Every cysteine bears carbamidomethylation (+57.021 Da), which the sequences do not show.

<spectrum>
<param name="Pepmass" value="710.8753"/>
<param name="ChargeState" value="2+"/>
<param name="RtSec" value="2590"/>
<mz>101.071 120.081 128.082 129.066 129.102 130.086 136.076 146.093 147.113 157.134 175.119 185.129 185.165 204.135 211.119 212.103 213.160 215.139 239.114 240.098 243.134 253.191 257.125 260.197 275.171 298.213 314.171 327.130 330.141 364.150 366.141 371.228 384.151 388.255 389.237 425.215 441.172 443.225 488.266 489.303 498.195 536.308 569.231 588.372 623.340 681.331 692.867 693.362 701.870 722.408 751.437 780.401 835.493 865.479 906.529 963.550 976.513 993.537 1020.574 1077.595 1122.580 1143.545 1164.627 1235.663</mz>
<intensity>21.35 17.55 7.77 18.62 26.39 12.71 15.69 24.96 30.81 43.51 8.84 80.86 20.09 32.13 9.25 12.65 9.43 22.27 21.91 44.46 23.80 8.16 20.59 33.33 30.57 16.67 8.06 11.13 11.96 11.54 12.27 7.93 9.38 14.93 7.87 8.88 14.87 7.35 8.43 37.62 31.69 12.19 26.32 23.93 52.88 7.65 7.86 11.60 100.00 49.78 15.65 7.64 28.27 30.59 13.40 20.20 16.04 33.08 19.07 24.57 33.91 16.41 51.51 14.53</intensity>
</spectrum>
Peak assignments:
701.87 → p-H2O++
623.34 → y5+
1164.63 → y12+
722.41 → y6+
240.10 → b2-NH3+
260.20 → y2+
498.20 → b6-NH3+
147.11 → y1+
835.49 → y7+
129.10 → y1-H2O+
569.23 → b7-NH3+
1077.60 → y11+
243.13 → int. EL
215.14 → int. EL-CO
239.11 → b2-H2O+
101.07 → a1+
257.13 → b2+
963.55 → y9+
185.17 → int. IV-CO
1020.57 → y10+
129.07 → int. GA
120.08 → Imm-F
1143.55 → b12-H2O+
441.17 → b5-NH3+
906.53 → y8+
130.09 → y1-NH3+
536.31 → y4+
330.14 → int. QSGG
364.15 → int. SFE
327.13 → b3-NH3+
213.16 → int. IV
384.15 → b4-NH3+
371.23 → y3-H2O+
389.24 → y3+
681.33 → b8-H2O+
780.40 → b9-H2O+
Peptide matches:
  QQSGGGAIVSFELK | 99%
Mods: none
Calculated monoisotopic mass: 1419.7358 Da
Bonds covered: 12 of 13
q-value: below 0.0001
Taxon: Cupriavidus necator
Precursor neutral mass: 1419.736 Da
Probable co-eluting peptide: LALEQNYVTLAGK/2 at m/z 710.40, with b2+ 185.13, y2+ 204.14, y3+ 275.17, b3+ 298.21, y4+ 388.26, y5+ 489.30, y6+ 588.37, y7+ 751.44, y8+ 865.48, y9+ 993.54, y10+ 1122.58, y11+ 1235.66

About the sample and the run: The analysed material came from Cupriavidus necator H16. The sample: strain: H16 (DSM 428); genome: GCA_000009285.2; material: whole cells; setting: chemostat steady state; medium: minimal medium, ammonium limitation (fructose carbon source); dilution rate: 0.25 per hour. Peptides were produced with trypsin as the protease. The fragmentation method was HCD, and the measurements were made on Q Exactive HF.